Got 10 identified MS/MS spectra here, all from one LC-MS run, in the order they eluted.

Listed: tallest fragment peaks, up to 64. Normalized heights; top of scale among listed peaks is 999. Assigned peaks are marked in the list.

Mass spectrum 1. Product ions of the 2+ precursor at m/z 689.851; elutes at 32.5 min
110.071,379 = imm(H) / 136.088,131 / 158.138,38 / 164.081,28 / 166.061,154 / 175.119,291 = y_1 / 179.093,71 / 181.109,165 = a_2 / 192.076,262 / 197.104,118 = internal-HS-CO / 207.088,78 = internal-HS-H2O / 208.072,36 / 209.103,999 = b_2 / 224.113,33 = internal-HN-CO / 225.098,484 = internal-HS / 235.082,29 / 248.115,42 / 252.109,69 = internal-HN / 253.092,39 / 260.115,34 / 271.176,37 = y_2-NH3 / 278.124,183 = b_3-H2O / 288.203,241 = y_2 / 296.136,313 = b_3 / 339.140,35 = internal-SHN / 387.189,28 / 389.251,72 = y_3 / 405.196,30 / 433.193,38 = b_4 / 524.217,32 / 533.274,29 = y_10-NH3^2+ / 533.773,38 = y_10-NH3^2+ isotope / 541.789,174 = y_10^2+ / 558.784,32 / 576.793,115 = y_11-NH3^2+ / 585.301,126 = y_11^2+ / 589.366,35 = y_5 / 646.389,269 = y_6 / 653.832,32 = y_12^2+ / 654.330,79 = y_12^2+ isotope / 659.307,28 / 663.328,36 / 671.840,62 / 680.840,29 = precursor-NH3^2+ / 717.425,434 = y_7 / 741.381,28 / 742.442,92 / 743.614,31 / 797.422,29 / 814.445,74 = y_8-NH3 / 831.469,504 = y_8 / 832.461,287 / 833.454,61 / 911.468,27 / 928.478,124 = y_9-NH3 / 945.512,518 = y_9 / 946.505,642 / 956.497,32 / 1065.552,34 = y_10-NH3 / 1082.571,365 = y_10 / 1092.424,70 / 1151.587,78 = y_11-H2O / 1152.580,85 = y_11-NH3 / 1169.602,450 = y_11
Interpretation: AHSHNNAGTVTLR via the M+1 peak (confidence 0.99)

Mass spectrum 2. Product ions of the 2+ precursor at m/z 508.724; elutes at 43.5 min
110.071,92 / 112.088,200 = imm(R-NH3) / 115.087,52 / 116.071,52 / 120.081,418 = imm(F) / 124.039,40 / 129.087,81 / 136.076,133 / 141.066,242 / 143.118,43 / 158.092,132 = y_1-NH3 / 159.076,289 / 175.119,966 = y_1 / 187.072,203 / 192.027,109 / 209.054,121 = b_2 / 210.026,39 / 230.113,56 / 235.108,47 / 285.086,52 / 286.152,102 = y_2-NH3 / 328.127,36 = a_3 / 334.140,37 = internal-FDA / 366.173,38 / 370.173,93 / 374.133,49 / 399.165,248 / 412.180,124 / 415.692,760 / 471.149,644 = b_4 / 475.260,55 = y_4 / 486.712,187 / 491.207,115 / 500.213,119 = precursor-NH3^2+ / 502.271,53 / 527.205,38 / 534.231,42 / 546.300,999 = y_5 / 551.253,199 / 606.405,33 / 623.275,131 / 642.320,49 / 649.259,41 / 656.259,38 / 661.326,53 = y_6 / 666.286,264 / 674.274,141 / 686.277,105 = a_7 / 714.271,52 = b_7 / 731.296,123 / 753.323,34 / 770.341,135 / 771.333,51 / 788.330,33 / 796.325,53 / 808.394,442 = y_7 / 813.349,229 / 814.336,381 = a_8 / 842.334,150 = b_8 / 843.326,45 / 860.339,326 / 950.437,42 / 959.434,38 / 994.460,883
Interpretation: GEFDAATQR with a sodium ion in place of a proton (+21.982 Da) (unlocalised) (confidence 0.90)

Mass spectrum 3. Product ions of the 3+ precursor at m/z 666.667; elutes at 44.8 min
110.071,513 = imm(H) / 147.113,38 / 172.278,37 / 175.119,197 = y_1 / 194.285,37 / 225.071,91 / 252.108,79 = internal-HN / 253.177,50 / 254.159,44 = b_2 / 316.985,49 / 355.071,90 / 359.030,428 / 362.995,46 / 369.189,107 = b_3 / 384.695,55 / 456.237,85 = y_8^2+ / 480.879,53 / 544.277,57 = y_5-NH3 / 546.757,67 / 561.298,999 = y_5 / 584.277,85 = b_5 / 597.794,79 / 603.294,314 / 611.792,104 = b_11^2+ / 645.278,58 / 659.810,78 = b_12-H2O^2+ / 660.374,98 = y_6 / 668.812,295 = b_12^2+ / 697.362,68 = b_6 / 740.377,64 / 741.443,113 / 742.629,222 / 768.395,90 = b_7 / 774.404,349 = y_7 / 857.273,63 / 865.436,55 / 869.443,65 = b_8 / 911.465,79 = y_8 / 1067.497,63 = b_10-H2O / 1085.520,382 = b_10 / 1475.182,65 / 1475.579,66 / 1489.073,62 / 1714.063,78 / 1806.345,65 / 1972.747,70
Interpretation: RPDNTLATTDHNVPTTSR via the M+2 peak (confidence 0.99)

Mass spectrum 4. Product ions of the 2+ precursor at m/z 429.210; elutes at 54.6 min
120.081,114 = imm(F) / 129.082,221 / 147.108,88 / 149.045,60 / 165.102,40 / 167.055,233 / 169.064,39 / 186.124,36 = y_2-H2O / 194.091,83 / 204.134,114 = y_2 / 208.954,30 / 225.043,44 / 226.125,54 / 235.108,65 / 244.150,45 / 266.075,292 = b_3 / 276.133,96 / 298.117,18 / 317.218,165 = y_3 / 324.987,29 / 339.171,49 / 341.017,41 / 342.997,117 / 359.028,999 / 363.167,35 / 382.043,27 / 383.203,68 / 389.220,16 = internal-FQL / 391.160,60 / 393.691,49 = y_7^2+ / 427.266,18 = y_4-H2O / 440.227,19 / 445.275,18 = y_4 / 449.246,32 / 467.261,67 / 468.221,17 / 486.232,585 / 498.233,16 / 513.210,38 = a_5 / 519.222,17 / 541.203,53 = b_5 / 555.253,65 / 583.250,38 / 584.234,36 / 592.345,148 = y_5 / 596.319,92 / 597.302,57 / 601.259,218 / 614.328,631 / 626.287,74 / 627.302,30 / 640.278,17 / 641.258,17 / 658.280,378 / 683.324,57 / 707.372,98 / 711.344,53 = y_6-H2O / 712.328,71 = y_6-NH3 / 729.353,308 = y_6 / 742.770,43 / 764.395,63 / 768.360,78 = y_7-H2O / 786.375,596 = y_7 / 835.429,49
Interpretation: AGDFQLGK plus a sodium ion in place of a proton (+21.982 Da), site not determined (confidence 0.90)

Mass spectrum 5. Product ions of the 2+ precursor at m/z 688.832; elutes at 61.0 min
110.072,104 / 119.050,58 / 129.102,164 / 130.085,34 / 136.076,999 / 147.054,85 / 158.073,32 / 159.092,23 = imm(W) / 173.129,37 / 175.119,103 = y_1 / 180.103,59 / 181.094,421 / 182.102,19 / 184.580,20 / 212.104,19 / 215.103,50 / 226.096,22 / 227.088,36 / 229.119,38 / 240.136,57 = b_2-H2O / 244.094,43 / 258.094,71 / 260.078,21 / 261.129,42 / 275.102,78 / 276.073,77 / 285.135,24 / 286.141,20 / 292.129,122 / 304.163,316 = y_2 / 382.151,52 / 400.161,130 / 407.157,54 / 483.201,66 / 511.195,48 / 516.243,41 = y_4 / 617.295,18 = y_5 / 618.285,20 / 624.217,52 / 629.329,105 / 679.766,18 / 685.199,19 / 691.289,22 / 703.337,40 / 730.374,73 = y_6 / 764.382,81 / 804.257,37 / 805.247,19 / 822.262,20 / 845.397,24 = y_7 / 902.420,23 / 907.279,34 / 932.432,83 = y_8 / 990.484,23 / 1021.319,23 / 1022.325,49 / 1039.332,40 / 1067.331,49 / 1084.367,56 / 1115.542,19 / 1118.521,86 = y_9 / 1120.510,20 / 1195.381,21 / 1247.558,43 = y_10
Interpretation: KEWSDLTPDER via the M+1 peak (confidence 0.99)

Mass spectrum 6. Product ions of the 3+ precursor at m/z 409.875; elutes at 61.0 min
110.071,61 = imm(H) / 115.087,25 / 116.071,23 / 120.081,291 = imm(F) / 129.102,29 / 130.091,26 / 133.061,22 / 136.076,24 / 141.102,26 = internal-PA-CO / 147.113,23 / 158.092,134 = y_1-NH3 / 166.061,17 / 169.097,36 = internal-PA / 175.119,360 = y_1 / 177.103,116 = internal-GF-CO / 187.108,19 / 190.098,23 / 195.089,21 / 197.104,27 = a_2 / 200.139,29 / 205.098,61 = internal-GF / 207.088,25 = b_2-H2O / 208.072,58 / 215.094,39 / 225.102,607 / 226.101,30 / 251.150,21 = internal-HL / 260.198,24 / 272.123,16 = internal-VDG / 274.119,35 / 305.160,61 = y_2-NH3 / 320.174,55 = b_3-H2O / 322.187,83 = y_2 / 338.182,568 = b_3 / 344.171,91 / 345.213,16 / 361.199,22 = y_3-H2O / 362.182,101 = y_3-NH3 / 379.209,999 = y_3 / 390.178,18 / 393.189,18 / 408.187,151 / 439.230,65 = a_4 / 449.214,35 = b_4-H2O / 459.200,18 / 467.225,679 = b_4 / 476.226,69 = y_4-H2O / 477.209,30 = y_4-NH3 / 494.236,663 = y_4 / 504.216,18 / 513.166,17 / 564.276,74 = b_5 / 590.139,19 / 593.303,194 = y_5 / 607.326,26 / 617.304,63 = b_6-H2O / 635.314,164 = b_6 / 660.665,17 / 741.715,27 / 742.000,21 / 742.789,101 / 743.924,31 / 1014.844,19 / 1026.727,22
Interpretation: SHLEPAVDGFR (confidence 0.99)

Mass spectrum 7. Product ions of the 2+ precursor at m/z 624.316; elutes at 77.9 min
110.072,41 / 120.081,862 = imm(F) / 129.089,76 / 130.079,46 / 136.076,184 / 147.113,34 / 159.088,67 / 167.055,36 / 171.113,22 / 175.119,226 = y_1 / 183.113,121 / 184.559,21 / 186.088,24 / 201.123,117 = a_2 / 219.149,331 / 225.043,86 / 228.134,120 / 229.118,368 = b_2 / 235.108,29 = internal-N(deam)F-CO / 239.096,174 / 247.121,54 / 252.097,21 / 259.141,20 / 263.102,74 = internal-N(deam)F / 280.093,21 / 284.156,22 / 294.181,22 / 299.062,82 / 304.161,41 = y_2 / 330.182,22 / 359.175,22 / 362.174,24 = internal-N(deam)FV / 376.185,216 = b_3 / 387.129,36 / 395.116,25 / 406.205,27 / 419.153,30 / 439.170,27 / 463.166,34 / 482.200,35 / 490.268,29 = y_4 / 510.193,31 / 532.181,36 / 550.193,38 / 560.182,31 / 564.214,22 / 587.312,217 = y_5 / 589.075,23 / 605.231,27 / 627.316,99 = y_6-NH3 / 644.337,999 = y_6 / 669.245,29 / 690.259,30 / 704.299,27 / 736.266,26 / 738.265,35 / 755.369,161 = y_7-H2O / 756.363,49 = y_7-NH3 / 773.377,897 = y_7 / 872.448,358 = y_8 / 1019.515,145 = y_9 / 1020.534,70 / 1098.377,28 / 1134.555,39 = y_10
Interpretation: LN(deam)FVEGPSVER (confidence 0.99)

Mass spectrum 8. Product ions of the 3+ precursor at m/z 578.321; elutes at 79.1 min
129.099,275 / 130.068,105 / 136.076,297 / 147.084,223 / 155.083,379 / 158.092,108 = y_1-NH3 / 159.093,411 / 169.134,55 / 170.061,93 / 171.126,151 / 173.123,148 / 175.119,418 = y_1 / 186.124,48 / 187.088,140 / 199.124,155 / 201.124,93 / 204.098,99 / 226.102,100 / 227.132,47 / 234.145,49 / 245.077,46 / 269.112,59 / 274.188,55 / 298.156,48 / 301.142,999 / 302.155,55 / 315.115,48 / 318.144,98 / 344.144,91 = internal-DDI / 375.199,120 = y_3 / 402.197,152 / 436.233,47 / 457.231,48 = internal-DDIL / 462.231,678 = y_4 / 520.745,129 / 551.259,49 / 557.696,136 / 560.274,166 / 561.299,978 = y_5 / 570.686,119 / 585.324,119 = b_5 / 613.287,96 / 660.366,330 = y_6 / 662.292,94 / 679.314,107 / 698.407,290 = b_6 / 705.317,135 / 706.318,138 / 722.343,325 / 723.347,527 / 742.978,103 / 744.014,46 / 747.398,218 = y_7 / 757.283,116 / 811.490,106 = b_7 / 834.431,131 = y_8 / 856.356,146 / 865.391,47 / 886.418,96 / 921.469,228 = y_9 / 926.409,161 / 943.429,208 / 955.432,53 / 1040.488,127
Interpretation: IKDDILLSSSVVSAER via the M+1 peak (confidence 0.99)

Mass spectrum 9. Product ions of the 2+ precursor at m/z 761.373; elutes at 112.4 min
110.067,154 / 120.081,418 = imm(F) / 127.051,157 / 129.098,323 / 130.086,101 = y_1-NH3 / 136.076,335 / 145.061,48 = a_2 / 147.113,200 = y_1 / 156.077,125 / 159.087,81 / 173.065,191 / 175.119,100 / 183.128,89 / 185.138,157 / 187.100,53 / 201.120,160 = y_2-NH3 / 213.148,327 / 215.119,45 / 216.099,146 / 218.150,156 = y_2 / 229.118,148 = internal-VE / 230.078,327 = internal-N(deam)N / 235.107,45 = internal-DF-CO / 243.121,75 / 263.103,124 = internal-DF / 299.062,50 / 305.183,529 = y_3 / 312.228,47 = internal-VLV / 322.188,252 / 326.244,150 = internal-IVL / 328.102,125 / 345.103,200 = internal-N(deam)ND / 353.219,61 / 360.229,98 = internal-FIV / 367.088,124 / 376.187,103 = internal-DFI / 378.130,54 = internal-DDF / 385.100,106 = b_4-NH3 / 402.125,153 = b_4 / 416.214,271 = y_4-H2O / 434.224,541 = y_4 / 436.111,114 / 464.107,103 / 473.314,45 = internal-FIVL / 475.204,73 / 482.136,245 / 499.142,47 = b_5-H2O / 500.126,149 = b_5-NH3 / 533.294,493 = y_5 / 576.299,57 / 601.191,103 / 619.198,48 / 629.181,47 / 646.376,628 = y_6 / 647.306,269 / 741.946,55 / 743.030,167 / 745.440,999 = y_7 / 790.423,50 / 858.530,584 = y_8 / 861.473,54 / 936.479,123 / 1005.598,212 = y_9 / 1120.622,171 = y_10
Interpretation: GN(deam)NDDFIVLVESAK (confidence 0.90); alternatively GNN(deam)DDFIVLVESAK (confidence 0.10)
The site of the modification is ambiguous.

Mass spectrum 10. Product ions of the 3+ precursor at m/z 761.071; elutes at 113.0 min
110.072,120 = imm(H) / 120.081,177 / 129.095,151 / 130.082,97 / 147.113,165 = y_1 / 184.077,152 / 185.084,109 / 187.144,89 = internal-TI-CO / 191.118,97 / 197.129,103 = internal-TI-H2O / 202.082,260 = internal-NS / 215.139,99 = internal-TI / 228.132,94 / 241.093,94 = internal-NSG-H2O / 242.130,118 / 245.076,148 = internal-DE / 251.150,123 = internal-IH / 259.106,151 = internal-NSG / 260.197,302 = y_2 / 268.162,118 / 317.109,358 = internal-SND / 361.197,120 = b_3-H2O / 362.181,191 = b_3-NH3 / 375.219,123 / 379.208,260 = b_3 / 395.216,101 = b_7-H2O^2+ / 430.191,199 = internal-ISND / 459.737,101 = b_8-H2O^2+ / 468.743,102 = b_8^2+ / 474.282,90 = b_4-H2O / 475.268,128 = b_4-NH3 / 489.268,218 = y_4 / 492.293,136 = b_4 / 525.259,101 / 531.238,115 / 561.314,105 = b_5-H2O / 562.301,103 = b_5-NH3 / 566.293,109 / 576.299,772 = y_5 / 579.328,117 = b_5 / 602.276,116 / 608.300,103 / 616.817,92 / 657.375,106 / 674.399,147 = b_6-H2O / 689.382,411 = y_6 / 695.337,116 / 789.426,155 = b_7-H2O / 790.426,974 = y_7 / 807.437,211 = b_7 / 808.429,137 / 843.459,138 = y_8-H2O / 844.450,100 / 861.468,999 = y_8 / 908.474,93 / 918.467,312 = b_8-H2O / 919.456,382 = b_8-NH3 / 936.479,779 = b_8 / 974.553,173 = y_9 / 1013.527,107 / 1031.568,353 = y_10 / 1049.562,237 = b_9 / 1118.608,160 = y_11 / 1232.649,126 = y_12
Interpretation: QIHLSIDEINSGLATISNDIK (confidence 0.99)

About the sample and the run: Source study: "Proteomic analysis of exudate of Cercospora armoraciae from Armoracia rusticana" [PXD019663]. The analysed material came from Cercospora armoraciae. Sample conditions: material: hyphal exudate droplets; medium: potato dextrose agar; time: 20 days growth. Digestion enzyme: trypsin. Instrument: Orbitrap Fusion Lumos.